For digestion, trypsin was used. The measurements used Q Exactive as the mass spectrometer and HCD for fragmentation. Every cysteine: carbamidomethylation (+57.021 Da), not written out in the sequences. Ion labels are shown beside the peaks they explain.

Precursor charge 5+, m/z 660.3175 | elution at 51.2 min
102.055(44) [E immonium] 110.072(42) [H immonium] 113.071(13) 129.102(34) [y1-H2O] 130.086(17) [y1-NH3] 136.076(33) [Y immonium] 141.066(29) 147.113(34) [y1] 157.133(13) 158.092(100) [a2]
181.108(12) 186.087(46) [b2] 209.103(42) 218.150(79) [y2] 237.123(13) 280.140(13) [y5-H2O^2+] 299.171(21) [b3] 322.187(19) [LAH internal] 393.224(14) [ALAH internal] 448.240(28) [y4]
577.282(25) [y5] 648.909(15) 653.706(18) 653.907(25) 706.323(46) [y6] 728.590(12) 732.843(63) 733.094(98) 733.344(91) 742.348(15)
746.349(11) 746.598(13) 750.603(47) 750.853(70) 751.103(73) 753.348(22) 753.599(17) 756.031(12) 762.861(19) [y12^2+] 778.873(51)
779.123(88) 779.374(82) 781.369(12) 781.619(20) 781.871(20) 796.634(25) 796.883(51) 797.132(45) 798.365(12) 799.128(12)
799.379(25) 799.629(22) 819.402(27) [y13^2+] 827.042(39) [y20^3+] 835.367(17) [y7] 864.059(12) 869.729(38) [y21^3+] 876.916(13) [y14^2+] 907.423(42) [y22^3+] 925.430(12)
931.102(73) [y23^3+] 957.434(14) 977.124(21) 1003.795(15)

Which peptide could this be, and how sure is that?
NALAHALQSARHDCDLLREQYEEETEAK 99%

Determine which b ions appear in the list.
b2 and b3.

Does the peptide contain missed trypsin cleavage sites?
2 found, after R11 and R18.